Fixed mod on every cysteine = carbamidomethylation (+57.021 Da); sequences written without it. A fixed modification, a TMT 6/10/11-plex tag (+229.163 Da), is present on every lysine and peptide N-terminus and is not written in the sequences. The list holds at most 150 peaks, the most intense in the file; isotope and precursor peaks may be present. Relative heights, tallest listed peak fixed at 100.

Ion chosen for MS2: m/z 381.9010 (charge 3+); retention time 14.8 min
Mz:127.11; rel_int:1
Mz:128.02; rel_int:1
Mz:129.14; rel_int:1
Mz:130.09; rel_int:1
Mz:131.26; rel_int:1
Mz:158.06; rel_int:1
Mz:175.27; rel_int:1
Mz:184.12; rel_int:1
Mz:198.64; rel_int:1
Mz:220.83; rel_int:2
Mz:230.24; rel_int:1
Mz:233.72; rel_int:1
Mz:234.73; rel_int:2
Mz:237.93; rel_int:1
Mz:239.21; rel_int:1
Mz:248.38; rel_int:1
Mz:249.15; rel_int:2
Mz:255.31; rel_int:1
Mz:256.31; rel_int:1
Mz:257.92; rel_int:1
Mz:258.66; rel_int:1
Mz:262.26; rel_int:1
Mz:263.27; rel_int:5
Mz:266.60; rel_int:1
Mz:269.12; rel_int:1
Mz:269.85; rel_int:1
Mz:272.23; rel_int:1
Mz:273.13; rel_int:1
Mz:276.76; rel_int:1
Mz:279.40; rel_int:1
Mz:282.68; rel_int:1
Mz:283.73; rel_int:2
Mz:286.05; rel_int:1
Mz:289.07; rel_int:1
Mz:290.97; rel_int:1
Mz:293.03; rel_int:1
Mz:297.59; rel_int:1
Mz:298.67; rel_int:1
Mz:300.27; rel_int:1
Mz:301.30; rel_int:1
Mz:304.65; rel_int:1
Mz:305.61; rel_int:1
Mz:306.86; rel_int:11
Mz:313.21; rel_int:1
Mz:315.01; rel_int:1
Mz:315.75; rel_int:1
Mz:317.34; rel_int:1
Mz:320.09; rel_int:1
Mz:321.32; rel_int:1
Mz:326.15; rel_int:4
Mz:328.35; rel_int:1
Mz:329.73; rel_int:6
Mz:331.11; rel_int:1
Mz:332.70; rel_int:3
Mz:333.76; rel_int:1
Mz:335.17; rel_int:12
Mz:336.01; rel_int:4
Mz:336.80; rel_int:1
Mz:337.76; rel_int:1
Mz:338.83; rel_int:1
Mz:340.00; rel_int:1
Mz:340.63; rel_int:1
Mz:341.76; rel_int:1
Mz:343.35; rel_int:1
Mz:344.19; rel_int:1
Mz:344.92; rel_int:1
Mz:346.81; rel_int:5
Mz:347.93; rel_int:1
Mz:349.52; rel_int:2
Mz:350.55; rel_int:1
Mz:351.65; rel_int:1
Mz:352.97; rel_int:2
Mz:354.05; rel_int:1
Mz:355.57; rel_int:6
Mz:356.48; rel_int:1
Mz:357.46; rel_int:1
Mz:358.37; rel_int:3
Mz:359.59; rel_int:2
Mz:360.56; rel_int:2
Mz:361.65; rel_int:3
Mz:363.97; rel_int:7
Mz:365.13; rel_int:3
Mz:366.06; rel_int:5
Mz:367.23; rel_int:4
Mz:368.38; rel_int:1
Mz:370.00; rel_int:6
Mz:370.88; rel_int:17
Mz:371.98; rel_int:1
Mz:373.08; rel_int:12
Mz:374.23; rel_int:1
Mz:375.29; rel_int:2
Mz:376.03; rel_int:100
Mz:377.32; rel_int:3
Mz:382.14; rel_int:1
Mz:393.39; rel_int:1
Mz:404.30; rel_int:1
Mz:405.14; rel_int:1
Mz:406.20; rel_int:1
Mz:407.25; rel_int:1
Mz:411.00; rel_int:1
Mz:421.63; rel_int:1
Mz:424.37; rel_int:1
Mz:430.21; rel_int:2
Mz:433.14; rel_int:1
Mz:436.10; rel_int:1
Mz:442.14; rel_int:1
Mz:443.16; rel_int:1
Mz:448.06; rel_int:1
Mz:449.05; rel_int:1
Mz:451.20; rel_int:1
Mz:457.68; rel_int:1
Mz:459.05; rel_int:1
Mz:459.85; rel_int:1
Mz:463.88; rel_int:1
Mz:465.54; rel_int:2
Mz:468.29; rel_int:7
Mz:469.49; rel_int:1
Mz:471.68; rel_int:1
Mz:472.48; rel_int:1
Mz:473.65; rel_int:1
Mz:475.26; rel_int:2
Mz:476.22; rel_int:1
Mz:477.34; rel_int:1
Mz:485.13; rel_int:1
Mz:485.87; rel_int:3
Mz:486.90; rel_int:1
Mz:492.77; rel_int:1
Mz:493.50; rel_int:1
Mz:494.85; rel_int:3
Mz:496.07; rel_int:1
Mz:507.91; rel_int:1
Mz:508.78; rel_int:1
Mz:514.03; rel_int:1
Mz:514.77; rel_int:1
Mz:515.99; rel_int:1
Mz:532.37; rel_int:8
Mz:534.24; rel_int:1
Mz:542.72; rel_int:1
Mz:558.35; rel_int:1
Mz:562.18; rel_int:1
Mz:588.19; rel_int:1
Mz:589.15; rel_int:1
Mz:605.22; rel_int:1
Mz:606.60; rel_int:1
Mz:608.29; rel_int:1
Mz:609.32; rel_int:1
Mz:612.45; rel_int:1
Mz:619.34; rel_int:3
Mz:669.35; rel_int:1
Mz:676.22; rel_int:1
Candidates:
1. THGSGVK (prob. 0.98)
Calculated monoisotopic mass: 1142.6814 Da; Error: -0.2 ppm; Bonds covered: 4 of 6; Organism: Mus musculus; Precursor neutral mass: 1142.681 Da; Residues the ladder does not order: T1-H2, V6-K7
Interpreted peaks: 335.17 = b5(2+) | 306.86 = b4(2+) | 532.37 = y3 | 468.29 = b2 | 619.34 = y4 | 469.49 = b2+i

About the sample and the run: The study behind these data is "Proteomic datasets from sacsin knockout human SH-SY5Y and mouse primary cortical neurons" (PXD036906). Sample from Mus musculus. The digest was prepared with trypsin. Which fragmentation method? CID. Fragments were measured at unit resolution, so match them within 0.5 m/z.